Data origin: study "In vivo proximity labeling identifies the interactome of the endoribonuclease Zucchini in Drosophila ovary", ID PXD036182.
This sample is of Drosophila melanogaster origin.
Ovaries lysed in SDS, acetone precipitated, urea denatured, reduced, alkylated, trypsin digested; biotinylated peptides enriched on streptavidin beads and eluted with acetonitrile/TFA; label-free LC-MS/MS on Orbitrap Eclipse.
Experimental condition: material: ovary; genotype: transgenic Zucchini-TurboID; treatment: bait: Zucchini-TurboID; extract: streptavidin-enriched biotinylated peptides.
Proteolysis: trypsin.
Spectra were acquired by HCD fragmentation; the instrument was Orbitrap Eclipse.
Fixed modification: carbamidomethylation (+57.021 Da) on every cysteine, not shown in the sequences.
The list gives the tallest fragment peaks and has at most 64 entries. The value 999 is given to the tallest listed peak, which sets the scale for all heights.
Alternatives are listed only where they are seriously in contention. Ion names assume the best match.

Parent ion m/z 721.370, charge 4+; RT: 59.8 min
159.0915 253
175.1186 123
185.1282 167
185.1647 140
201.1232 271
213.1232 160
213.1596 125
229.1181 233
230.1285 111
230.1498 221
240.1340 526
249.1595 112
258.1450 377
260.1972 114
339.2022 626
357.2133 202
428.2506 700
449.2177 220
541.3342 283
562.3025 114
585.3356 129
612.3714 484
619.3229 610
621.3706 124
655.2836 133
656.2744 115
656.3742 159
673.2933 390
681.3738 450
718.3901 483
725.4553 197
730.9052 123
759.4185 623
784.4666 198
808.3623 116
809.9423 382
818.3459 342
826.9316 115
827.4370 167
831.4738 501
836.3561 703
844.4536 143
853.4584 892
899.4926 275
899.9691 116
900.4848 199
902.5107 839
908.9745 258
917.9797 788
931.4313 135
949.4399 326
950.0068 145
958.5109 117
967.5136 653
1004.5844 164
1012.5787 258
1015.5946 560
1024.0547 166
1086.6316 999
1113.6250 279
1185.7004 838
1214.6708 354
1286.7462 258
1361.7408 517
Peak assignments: y2 = 260.20; y5 = 585.34; y6 = 656.37; y7 = 784.47; y8 = 899.49; y9 = 1012.58; y10 = 1113.63; y11 = 1214.67; y12 = 1361.74; y12++ = 681.37; y13++ = 730.91; y14++ = 759.42; y15++ = 809.94; y16++ = 853.46; y17++ = 917.98; y18++ = 967.51; y19++ = 1024.05; b7 = 673.29; b8 = 836.36; b9 = 949.44; y16-H2O++ = 844.45; y17-H2O++ = 908.97; y18-H2O++ = 958.51; b7-H2O = 655.28; b8-H2O = 818.35; b9-H2O = 931.43; a2 = 230.13; a8 = 808.36; internal IV-CO = 185.16; internal VE-CO = 201.12; internal IV = 213.16; internal VE = 229.12; internal TGV-H2O = 240.13; internal TGV = 258.15; internal IDK = 357.21; internal IDKA = 428.25; immonium W = 159.09
Rank 1: WASAGAEYIVESTGVFTTIDKASTHLK - 99%
Modified residues: none; Chemical formula: C130H200N32O42; Matched intensity: 57%; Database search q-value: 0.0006; Protein match: Glyceraldehyde-3-phosphate dehydrogenase 2 (Gapdh2, P07487); Taxon: Drosophila melanogaster; Specificity: one end was not made by the enzyme; Residues whose order the peaks leave open: W1-E7, S23-H25, L26-K27